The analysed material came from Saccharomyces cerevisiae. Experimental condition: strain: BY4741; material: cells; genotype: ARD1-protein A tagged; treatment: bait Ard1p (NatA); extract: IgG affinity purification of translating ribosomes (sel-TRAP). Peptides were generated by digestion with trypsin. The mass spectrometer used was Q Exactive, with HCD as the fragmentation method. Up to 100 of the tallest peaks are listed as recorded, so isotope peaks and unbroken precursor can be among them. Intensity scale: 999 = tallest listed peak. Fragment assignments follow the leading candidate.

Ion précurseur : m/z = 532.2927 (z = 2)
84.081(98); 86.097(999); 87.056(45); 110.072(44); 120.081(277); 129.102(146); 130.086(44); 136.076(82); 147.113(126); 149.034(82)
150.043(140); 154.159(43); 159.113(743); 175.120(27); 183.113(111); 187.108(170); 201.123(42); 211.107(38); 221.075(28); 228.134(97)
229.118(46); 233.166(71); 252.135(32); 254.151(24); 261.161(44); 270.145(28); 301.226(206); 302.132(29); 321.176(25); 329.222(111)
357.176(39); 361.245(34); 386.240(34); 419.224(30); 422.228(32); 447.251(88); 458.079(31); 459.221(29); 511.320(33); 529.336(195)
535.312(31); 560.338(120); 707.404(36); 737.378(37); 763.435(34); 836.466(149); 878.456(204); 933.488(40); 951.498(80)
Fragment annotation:
| m/z | ion |
|---|---|
| 147.113 | y1 +K |
| 447.251 | y4 +SNV |
| 560.338 | y5 +L |
| 707.404 | y6 +F |
| 228.134 | b2 +LN |
| 357.176 | b3 +E |
| 129.102 | y1-H2O |
| 130.086 | y1-NH3 |
| 211.107 | b2-NH3 |
| 84.081 | immonium K-NH3 |
| 86.097 | immonium L/I |
| 87.056 | immonium N |
| 120.081 | immonium F |
Ranking:
1. LNEFLSNVK (99%)
Chemical formula: C48H78N12O15; Precursor mass error: -0.1 ppm; Matched intensity: 41%; Bond coverage: 5 of 8; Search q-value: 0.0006; Protein: Inhibitory regulator protein BUD2/CLA2 (BUD2, P33314); Location: 17-25; Protein's organism: Saccharomyces cerevisiae; Residues whose order the peaks leave open: L1-N2, S6-V8